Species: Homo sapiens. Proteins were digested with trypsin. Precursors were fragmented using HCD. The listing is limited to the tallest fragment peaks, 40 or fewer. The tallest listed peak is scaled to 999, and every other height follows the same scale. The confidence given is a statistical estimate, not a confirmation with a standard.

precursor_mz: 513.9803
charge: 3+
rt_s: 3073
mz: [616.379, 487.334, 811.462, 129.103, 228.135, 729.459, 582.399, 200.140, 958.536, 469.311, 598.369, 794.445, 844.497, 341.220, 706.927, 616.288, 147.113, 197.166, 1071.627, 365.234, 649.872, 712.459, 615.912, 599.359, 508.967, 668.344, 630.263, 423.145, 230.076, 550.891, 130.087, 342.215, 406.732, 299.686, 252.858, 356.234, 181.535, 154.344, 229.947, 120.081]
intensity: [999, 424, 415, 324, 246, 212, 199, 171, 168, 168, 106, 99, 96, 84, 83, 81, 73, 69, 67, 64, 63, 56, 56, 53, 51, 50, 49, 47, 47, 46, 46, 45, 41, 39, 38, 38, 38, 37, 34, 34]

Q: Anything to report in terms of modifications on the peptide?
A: Modifications to report: none.

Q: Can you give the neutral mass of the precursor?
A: Neutral mass: 1538.919 Da; formula: (m/z − 1.00728) × 3.

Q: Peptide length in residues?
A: It contains 13 residues.

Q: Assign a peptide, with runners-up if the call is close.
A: KINLLNDLEARLK
Confidence in the match: 0.99

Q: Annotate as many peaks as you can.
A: y1-H2O = 129.103 | y1-NH3 = 130.087 | y1 = 147.113 | y3-NH3^2+ = 200.140 | IN internal = 228.135 | ND internal = 230.076 | y5-H2O^2+ = 299.686 | INL internal = 341.220 | b3 = 356.234 | y6^2+ = 365.234 | b4 = 469.311 | y4 = 487.334 | b5 = 582.399 | y5-H2O = 598.369 | y5-NH3 = 599.359 | y5 = 616.379 | y11^2+ = 649.872 | y6 = 729.459 | b7-NH3 = 794.445 | b7 = 811.462 | y7 = 844.497 | y8 = 958.536 | y9 = 1071.627

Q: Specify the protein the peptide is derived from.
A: Rab11 family-interacting protein 4 (RAB11FIP4, Q86YS3), residues 280 to 292.

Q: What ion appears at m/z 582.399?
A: m/z 582.399 is identified as b5, representing the first 5 residues (KINLL), charge 1+.

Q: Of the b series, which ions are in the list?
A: b3, b4, b5 and b7.

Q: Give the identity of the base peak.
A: The identity of the m/z 616.379 peak is y5: the last 5 residues (EARLK), charge 1+.